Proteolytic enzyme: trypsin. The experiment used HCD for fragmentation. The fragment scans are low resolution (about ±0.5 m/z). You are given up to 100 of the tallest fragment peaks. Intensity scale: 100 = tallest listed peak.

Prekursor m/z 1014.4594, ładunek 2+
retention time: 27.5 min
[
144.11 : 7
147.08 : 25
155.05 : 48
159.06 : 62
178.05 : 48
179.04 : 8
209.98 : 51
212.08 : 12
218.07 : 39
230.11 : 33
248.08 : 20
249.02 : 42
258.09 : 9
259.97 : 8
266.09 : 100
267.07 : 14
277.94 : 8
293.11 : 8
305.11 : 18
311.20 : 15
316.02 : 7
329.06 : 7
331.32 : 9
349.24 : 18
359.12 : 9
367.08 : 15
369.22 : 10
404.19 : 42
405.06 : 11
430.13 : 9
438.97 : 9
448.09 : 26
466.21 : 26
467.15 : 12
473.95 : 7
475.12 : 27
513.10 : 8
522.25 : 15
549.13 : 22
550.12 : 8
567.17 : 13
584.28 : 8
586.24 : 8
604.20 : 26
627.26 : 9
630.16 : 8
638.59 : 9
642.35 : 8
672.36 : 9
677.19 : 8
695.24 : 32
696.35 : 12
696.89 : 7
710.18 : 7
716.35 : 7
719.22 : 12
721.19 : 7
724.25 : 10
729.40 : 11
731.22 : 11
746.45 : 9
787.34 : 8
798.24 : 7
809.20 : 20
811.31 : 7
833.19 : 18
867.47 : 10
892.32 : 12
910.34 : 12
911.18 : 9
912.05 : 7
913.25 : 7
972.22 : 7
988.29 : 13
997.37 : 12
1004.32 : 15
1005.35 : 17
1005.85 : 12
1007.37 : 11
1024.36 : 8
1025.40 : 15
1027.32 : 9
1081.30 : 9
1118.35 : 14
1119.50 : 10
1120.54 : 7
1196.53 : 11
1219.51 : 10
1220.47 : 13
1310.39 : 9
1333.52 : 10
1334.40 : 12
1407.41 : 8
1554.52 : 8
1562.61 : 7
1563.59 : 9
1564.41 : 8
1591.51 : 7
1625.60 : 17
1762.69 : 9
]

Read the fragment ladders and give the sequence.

Since the precursor at m/z 1014.4594 has charge 2+, its neutral mass is 2026.904 Da.

Series: y; read from: C-terminus; start: water plus a proton (19.018):
y1 147.08: +128.06 = K/Q
y2 218.07: +70.99 = A
y3 404.19: +186.12 = W
y4 475.12: +70.93 = A
y5 604.20: +129.08 = E
y6 719.22: +115.02 = D
y7 833.19: +113.97 = N
y9 1004.32: +171.13 = a gap consistent with G + N
y10 1118.35: +114.03 = N
y11 1219.51: +101.16 = T
y12 1333.52: +114.01 = N
y14 1562.61: +229.09 = a gap consistent with D + N, or K/Q + T
y16 1762.69: +200.08 = a gap consistent with A + E, or L/I + S, or T + V
Final y -> MH+: 265.22 = a gap consistent with H + K/Q

Beginning at a proton (1.007), read the b ions from the N-terminus:
b2 266.09: +265.08 = a gap consistent with H + K/Q
b3 367.08: +100.99 = T
b4 466.21: +99.13 = V
b5 567.17: +100.96 = T
b6 695.24: +128.07 = K/Q
b7 809.20: +113.96 = N
b8 910.34: +101.14 = T
b9 1024.36: +114.02 = N
b10 1081.30: +56.94 = G

The complement of y 833.19 lies 114.43 from b 1081.30: N

Result: <265.08>TVT(K/Q)NTNGNNDEAWA(K/Q), incomplete where a mass is shown.

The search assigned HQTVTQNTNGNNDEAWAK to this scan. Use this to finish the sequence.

The gap of 265.08 is HQ, calculated 265.117.
Whole peptide: calculated 2026.909 Da, measured 2026.904.

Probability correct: 99%
Ion assignments:
ion	m/z
y1	147.08
Imm-W	159.06
y2	218.07
b2-18	248.08
b2-17	249.02
b2	266.09
b3-18	349.24
b3	367.08
y3	404.19
y3 M+1	405.06
b4-18	448.09
b4	466.21
y4	475.12
b5-18	549.13
b5	567.17
y5-18	586.24
y5	604.20
b6-18	677.19
b6	695.24
b6 M+1	696.35
y6	719.22
y13^2	731.22
b7	809.20
y7	833.19
b8-18	892.32
b8	910.34
b8 M+1	911.18
y9	1004.32
precursor-18^2	1005.35
b9-17	1007.37
b9	1024.36
b10	1081.30
y10	1118.35
y10 M+1	1119.50
y11	1219.51
y12	1333.52
b13-17	1407.41
y14	1562.61
y16	1762.69